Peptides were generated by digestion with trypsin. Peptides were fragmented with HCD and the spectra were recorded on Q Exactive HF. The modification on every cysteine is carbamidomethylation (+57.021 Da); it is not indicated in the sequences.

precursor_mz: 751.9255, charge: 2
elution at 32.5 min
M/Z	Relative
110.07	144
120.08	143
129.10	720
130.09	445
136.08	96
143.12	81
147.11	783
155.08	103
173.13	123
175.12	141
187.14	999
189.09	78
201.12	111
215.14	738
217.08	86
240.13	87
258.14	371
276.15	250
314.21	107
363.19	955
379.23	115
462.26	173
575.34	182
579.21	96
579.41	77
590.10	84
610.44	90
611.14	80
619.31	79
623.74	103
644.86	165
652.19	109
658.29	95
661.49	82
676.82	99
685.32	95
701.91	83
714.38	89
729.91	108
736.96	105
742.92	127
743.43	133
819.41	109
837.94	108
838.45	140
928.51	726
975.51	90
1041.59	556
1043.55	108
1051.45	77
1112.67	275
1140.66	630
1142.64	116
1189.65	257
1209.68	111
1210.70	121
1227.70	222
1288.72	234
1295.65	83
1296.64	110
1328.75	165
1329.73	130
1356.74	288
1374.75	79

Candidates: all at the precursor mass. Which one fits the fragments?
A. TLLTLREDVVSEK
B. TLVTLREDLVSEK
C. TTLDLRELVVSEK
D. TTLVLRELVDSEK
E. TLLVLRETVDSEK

Which one? B, TLVTLREDLVSEK.

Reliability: almost certain
Fragment ions: 187.14 = a2, 363.19 = y3, 147.11 = y1, 215.14 = b2, 928.51 = b8, 129.10 = y1-H2O, 1140.66 = b10, 1041.59 = b9, 130.09 = y1-NH3, 258.14 = y2-H2O, 1356.74 = b12, 1112.67 = a10, 1189.65 = y10, 276.15 = y2, 1288.72 = y11, 1227.70 = b11, 575.34 = y5, 462.26 = y4, 1328.75 = a12, 644.86 = y11^2+, 743.43 = prec-H2O^2+ iso1, 742.92 = prec-H2O^2+, 173.13 = internal VT-CO, 1209.68 = b11-H2O, 201.12 = internal VT, 819.41 = y7, 314.21 = b3, 975.51 = y8, 217.08 = internal SE, 189.09 = internal SE-CO